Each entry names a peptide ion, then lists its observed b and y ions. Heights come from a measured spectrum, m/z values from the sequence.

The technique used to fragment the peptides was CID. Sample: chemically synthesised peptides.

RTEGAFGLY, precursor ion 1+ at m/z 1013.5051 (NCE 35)
295.165  1 [y2] | 352.187  2 [y3] | 387.199  59 [b3] | 444.220  12 [b4] | 499.255  3 [y4] | 515.257  11 [b5] | 570.292  3 [y5] | 627.314  2 [y6] |
662.326  10 [b6] | 719.347  31 [b7] | 756.356  6 [y7] | 832.431  100 [b8] | 857.404  3 [y8]

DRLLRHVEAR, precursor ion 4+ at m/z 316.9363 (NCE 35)
136.571  1 [b2(2+)] | 175.119  4 [y1] | 204.447  1 [y5(3+)] | 246.156  44 [y2] | 249.655  1 [b4(2+)] | 272.135  3 [b2] | 294.175  1 [y7(3+)] | 297.515  3 [b7(3+)] |
327.706  17 [b5(2+)] | 331.870  4 [y8(3+)] | 340.530  21 [b8(3+)] | 375.199  45 [y3] | 384.217  5 [y6(2+)] | 385.219  7 [b3] | 396.235  100 [b6(2+)] | 440.759  2 [y7(2+)] |
445.770  18 [b7(2+)] | 474.267  6 [y4] | 497.301  1 [y8(2+)] | 498.303  2 [b4] | 510.291  1 [b8(2+)] | 545.809  1 [b9(2+)] | 575.352  1 [y9(2+)] | 611.326  1 [y5] |
654.405  3 [b5] | 791.464  1 [b6]

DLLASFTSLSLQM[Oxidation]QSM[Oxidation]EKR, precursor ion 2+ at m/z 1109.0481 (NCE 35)
342.202  6 [b3] | 413.239  5 [b4] | 432.257  7 [y3] | 500.271  8 [b5] | 579.292  6 [y4] | 635.300  4 [y10(2+)] | 647.340  7 [b6] | 666.324  18 [y5] |
735.358  5 [y12(2+)] | 748.388  12 [b7] | 785.882  6 [y13(2+)] | 794.383  22 [y6] | 835.420  7 [b8] | 859.416  19 [y14(2+)] | 902.932  33 [y15(2+)] | 938.451  21 [y16(2+)] |
941.418  42 [y7] | 948.504  10 [b9] | 994.993  15 [y17(2+)] | 1021.992  8 [b18(2+)] | 1035.536  17 [b10] | 1051.535  83 [y18(2+)] | 1069.476  85 [y8] | 1148.620  4 [b11] |
1182.561  33 [y9] | 1269.593  100 [y10] | 1276.678  4 [b12] | 1382.677  29 [y11] | 1423.714  7 [b13] | 1469.709  37 [y12] | 1551.772  3 [b14] | 1570.756  30 [y13] |
1638.804  3 [b15] | 1717.825  9 [y14] | 1785.840  1 [b16] | 1804.857  10 [y15] | 1875.894  3 [y16] | 1914.882  6 [b17] | 1988.978  1 [y17]

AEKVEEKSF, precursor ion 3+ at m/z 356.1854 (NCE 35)
165.095  1 [b3(2+)] | 166.086  3 [y1] | 191.110  1 [y3(2+)] | 201.087  17 [b2] | 214.629  1 [b4(2+)] | 253.118  2 [y2] | 255.632  1 [y4(2+)] | 279.150  4 [b5(2+)] |
320.153  1 [y5(2+)] | 329.182  2 [b3] | 343.671  1 [b6(2+)] | 369.687  1 [y6(2+)] | 381.213  2 [y3] | 407.719  1 [b7(2+)] | 428.250  3 [b4] | 433.735  100 [y7(2+)] |
451.235  4 [b8(2+)] | 498.256  99 [y8(2+)] | 510.256  8 [y4] | 557.293  1 [b5] | 639.298  3 [y5] | 686.336  1 [b6] | 738.367  3 [y6] | 814.430  1 [b7] |
866.462  1 [y7]

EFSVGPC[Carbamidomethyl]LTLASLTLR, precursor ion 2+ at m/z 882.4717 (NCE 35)
277.118  1 [b2] | 288.203  2 [y2] | 364.150  2 [b3] | 389.251  11 [y3] | 463.219  2 [b4] | 494.314  1 [y9(2+)] | 502.335  13 [y4] | 520.240  3 [b5] |
574.329  1 [y10(2+)] | 589.367  30 [y5] | 617.293  1 [b6] | 622.855  20 [y11(2+)] | 651.366  23 [y12(2+)] | 660.404  28 [y6] | 700.900  28 [y13(2+)] | 744.416  34 [y14(2+)] |
773.488  20 [y7] | 777.324  2 [b7] | 874.536  32 [y8] | 890.408  1 [b8] | 987.620  11 [y9] | 991.455  2 [b9] | 1104.539  3 [b10] | 1147.650  3 [y10] |
1175.577  4 [b11] | 1244.703  59 [y11] | 1262.609  2 [b12] | 1301.725  100 [y12] | 1375.693  2 [b13] | 1400.793  5 [y13] | 1476.740  1 [b14] | 1487.825  2 [y14] |
1589.824  1 [b15] | 1634.893  1 [y15]

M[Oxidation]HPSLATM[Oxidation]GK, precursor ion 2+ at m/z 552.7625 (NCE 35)
204.134  8 [y2] | 262.131  1 [y5(2+)] | 285.102  36 [b2] | 327.157  1 [b6(2+)] | 351.170  1 [y3] | 382.154  1 [b3] | 410.715  2 [y8(2+)] | 451.199  1 [b8(2+)] |
452.217  3 [y4] | 469.186  1 [b4] | 479.245  3 [y9(2+)] | 479.710  3 [b9(2+)] | 523.254  5 [y5] | 582.270  2 [b5] | 636.339  2 [y6] | 653.308  3 [b6] |
723.371  3 [y7] | 754.355  1 [b7] | 820.423  100 [y8] | 901.391  2 [b8] | 957.482  1 [y9] | 958.412  2 [b9]

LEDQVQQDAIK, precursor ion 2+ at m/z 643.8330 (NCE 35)
243.134  21 [b2] | 260.197  7 [y2] | 331.234  9 [y3] | 351.693  1 [y6(2+)] | 358.161  11 [b3] | 401.227  1 [y7(2+)] | 446.261  23 [y4] | 486.219  16 [b4] |
522.770  21 [y9(2+)] | 574.320  43 [y5] | 585.288  34 [b5] | 587.291  4 [y10(2+)] | 702.378  100 [y6] | 713.346  12 [b6] | 801.446  39 [y7] | 841.405  10 [b7] |
929.505  19 [y8] | 956.432  12 [b8] | 1027.469  14 [b9] | 1044.532  72 [y9] | 1140.553  25 [b10] | 1173.575  2 [y10]

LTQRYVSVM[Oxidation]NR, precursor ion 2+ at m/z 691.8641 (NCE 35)
215.139  3 [b2] | 289.162  21 [y2] | 343.198  5 [b3] | 361.187  1 [y6(2+)] | 381.219  6 [b6(2+)] | 436.197  21 [y3] | 474.269  4 [b8(2+)] | 499.299  65 [b4] |
520.769  24 [y8(2+)] | 535.266  35 [y4] | 584.798  17 [y9(2+)] | 622.298  88 [y5] | 635.322  25 [y10(2+)] | 662.362  63 [b5] | 721.366  47 [y6] | 761.430  94 [b6] |
848.462  22 [b7] | 884.429  94 [y7] | 947.531  100 [b8] | 1040.531  2 [y8] | 1094.566  43 [b9] | 1168.589  1 [y9] | 1208.609  45 [b10]

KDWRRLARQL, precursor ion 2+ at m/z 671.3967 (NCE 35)
244.129  6 [b2] | 260.160  2 [y2] | 416.262  2 [y3] | 428.251  4 [b6(2+)] | 430.208  23 [b3] | 487.299  6 [y4] | 549.836  23 [y8(2+)] | 586.310  29 [b4] |
600.383  12 [y5] | 605.849  100 [b9(2+)] | 607.349  24 [y9(2+)] | 742.411  2 [b5] | 756.484  5 [y6] | 855.495  3 [b6] | 912.585  4 [y7] | 926.532  1 [b7] |
1082.633  6 [b8] | 1098.664  7 [y8] | 1210.692  5 [b9] | 1213.691  4 [y9]

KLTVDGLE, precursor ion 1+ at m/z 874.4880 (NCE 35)
261.145  1 [y2] | 343.234  1 [b3] | 433.193  1 [y4] | 442.302  2 [b4] | 532.261  1 [y5] | 557.329  1 [b5] | 614.351  30 [b6] | 633.309  1 [y6] |
727.435  100 [b7] | 746.393  2 [y7]

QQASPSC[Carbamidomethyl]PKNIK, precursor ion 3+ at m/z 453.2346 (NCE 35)
147.113  1 [y1] | 187.624  1 [y3(2+)] | 251.671  1 [y4(2+)] | 257.124  1 [b2] | 260.197  1 [y2] | 300.197  2 [y5(2+)] | 328.162  1 [b3] | 374.240  1 [y3] |
380.213  11 [y6(2+)] | 415.194  1 [b4] | 423.729  3 [y7(2+)] | 472.255  100 [y8(2+)] | 492.732  1 [b9(2+)] | 502.335  1 [y4] | 515.771  29 [y9(2+)] | 549.753  1 [b10(2+)] |
551.290  32 [y10(2+)] | 599.278  3 [b6] | 599.388  3 [y5] | 606.296  1 [b11(2+)] | 615.319  4 [y11(2+)] | 759.309  1 [b7] | 759.418  1 [y6] | 846.450  1 [y7] |
856.362  1 [b8] | 943.503  1 [y8]

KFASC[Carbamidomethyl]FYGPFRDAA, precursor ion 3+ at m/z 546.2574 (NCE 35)
161.092  1 [y2] | 276.119  1 [y3] | 276.171  1 [b2] | 290.148  1 [y5(2+)] | 297.639  1 [b5(2+)] | 338.674  71 [y6(2+)] | 347.208  3 [b3] | 367.185  56 [y7(2+)] |
371.173  7 [b6(2+)] | 432.220  6 [y4] | 434.240  1 [b4] | 448.717  27 [y8(2+)] | 452.705  39 [b7(2+)] | 481.215  54 [b8(2+)] | 522.251  5 [y9(2+)] | 579.289  8 [y5] |
594.270  10 [b5] | 602.266  2 [y10(2+)] | 603.276  4 [b10(2+)] | 645.782  4 [y11(2+)] | 676.341  60 [y6] | 681.301  9 [y12(2+)] | 681.327  9 [b11(2+)] | 733.363  71 [y7] |
738.840  23 [b12(2+)] | 741.339  36 [b6] | 754.835  3 [y13(2+)] | 774.359  100 [b13(2+)] | 896.426  11 [y8] | 904.402  28 [b7] | 961.424  24 [b8] | 1043.495  1 [y9]